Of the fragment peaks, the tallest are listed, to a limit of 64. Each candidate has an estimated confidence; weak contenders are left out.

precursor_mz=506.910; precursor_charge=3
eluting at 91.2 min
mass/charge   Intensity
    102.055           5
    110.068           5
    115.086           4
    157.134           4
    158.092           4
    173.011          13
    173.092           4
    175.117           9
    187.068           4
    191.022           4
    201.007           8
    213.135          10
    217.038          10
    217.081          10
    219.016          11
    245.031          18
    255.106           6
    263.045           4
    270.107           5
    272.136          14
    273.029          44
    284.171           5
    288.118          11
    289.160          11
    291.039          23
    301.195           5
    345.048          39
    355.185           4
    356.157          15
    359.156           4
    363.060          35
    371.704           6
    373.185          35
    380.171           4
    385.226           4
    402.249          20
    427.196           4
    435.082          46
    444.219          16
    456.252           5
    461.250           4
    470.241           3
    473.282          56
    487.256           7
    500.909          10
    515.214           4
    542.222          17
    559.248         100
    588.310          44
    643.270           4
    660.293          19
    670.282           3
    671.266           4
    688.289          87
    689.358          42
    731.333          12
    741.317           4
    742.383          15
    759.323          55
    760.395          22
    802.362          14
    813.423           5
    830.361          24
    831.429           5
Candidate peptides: {"RTDADEAATDAINR": "firm"}
Mods: none
Elemental formula: C59H99N21O26
Cleavages seen: 11 of 13
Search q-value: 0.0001
Residues whose order the peaks leave open: R1-D3
Peaks accounted for:
m/z 102.055: immonium E
m/z 158.092: y1-NH3+
m/z 173.092: internal AT
m/z 175.117: y1+
m/z 217.081: internal TD
m/z 270.107: internal TDA-H2O
m/z 272.136: y2-NH3+
m/z 288.118: internal TDA
m/z 289.160: y2+
m/z 356.157: b3-NH3+
m/z 359.156: internal AATD
m/z 373.185: b3+
m/z 380.171: b7++
m/z 402.249: y3+
m/z 427.196: b4-NH3+
m/z 444.219: b4+
m/z 456.252: y4-NH3+
m/z 473.282: y4+
m/z 500.909: parent-H2O+++
m/z 515.214: b10-NH3++
m/z 542.222: b5-NH3+
m/z 559.248: b5+
m/z 588.310: y5+
m/z 660.293: a6+
m/z 670.282: b6-H2O+
m/z 671.266: b6-NH3+
m/z 688.289: b6+
m/z 689.358: y6+
m/z 731.333: a7+
m/z 741.317: b7-H2O+
m/z 742.383: y7-H2O+
m/z 759.323: b7+
m/z 760.395: y7+
m/z 813.423: y8-H2O+
m/z 830.361: b8+
m/z 831.429: y8+

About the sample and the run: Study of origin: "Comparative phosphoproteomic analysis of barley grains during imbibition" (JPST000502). Conditions of this sample: organism: Hordeum vulgare; strain: Golden Promise; material: embryo; extract: phosphopeptide enrichment (HAMMOC, titania). The sample was digested using trypsin. Data were collected on TripleTOF 5600.